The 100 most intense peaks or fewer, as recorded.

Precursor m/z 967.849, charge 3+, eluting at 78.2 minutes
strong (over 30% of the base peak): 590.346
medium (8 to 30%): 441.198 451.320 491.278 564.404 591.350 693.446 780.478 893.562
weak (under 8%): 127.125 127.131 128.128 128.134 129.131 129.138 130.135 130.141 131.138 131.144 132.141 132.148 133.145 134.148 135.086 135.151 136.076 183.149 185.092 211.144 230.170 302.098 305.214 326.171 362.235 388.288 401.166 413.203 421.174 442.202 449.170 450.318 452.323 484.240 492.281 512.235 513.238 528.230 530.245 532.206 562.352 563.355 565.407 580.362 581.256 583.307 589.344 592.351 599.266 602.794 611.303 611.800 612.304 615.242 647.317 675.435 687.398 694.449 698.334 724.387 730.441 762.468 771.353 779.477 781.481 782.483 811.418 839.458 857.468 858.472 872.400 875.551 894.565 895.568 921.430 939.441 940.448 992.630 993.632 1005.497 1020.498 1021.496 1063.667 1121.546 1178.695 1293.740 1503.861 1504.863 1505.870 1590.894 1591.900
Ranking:
* (tmtpro)-GEVPC(triox)TVTTASPLDDAVLSELK(tmtpro) - 0.90
Molecular formula: C112[13C]14H211N25[15N]4O45S
Calculated mass: 2900.5186 Da
Protein: ATP synthase peripheral stalk subunit OSCP, mitochondrial (Atp5po, Q9DB20)
Taxon: Mus musculus
Fragment matches: reporter 127.125, reporter 127.131, reporter 128.128, reporter 128.134, reporter 129.131, reporter 129.138, reporter 130.135, reporter 130.141, reporter 131.138, reporter 131.144, reporter 132.141, reporter 132.148, reporter 133.145, reporter 134.148, reporter 135.151, int. PL-CO 183.149, int. SP 185.092, int. PL 211.144, int. DDA 302.098, tag ion 305.214, int. EVP 326.171, b1 362.235, int. DDAV 401.166, int. SPLD 413.203, int. PLDD 441.198, int. PLDD isotope 442.202, int. VPC(triox)T 449.170, y1 451.320, y1 isotope 452.323, b2 491.278, b2 isotope 492.281, int. PLDDA 512.235, int. PLDDA isotope 513.238, a3 562.352, a3 isotope 563.355, y2 564.404, y2 isotope 565.407, b3 590.346, b3 isotope 591.350, b3 2nd isotope 592.351, int. PLDDAV 611.303, int. PLDDAV isotope 612.304, y3-H2O 675.435, b4 687.398, y3 693.446, y3 isotope 694.449, y4-H2O 762.468, y4 780.478, y4 isotope 781.481, y4 2nd isotope 782.483, y5-H2O 875.551, y5 893.562, y5 isotope 894.565, y5 2nd isotope 895.568, b6-H2O 921.430, b6 939.441, b6 isotope 940.448, y6 992.630, y6 isotope 993.632, b7-H2O 1020.498, b7-H2O isotope 1021.496, y7 1063.667, b8-H2O 1121.546, y8 1178.695, y11 1503.861, y11 isotope 1504.863, y11 2nd isotope 1505.870, y12 1590.894, y12 isotope 1591.900

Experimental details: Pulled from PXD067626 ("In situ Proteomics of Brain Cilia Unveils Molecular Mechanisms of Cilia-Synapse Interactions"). The analysed material came from Mus musculus. The digesting enzyme was trypsin. Peptides were fragmented with HCD.